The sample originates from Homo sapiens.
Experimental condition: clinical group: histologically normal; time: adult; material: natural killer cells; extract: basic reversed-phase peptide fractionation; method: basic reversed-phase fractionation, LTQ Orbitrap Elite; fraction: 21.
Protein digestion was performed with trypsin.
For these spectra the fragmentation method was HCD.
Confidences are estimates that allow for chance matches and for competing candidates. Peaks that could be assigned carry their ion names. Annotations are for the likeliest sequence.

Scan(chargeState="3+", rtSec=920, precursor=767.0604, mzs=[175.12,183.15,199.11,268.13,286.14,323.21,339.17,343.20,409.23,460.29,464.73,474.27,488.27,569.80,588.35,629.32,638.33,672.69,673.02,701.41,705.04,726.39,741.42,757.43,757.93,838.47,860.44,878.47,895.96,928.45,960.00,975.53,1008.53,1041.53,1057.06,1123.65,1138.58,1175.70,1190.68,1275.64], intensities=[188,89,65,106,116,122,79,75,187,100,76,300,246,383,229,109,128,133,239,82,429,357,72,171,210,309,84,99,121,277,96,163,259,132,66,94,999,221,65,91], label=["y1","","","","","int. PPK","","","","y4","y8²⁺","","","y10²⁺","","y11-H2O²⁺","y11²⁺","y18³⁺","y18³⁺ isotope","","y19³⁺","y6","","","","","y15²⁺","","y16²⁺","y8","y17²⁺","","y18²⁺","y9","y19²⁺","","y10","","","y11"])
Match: ADPPKAHVAHHPISDHEATLR, firm
Formula: C100H155N33O30
Calculated mass: 2298.1618 Da
Mass error: -1.0 ppm
Intensity explained: 60%
Bond coverage: 12 of 20
Protein: HLA class I histocompatibility antigen, alpha chain F (HLA-F, P30511)
Protein positions: 203-223
Taxon: Homo sapiens
Order taken from the database: A1-D2, H7-H10, S14-D15, H16-E17, A18-L20